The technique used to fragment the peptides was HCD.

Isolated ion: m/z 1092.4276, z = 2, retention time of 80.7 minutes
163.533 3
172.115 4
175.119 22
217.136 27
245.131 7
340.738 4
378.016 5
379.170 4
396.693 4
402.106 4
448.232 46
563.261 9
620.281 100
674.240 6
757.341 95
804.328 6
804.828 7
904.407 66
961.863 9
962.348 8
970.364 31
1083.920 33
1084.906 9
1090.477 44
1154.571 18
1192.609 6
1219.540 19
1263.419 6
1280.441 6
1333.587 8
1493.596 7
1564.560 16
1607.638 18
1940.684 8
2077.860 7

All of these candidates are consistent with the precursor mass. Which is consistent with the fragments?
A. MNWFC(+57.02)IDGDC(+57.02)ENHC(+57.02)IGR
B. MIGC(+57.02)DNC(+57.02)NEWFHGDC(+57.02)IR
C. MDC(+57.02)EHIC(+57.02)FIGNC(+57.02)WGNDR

MIGC(+57.02)DNC(+57.02)NEWFHGDC(+57.02)IR, candidate B. For the b and y ions, the match counts are 1 for A, 16 for B and 1 for C.

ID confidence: confident, 99%
Ions assigned:
y1+	175.119
y3+	448.232
y4+	563.261
y5+	620.281
y6+	757.341
y7+	904.407
y8+	1090.477
y9+	1219.540
y10+	1333.587
y11+	1493.596
y12+	1607.638
y12++	804.328
y15++	970.364
b2+	245.131
b10+	1280.441
b12+	1564.560
y15-NH3++	961.863
b10-NH3+	1263.419
a2+	217.136
precursor-NH3++	1083.920
y12++ isotope	804.828